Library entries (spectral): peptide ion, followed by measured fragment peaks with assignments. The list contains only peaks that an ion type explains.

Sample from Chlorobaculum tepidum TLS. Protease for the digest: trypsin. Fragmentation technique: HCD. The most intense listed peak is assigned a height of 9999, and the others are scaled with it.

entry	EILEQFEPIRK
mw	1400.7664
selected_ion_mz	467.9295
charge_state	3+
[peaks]
215.139  6085 a2
243.134  4225 b2
257.179  1678 y4 2+
450.259  2084 y7-H2O 2+
450.753  2255 y7-NH3 2+
513.351  9999 y4
514.780  2169 y8-H2O 2+
642.394  2413 y5
789.461  4720 y6
917.518  2024 y7
Confidence: 0.99

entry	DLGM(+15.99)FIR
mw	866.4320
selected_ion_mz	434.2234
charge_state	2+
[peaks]
201.123  9999 a2
205.064  213 int GM(+15.99)
229.118  773 b2
233.165  226 int FI-CO
261.160  133 int FI
271.176  332 y2-NH3
286.140  434 b3
288.203  408 y2
352.133  237 int GM(+15.99)F
418.245  277 y3-NH3
518.309  643 y4-CH4SO
575.330  7880 y5-CH4SO
582.308  336 y4
639.328  3081 y5
Confidence: 0.90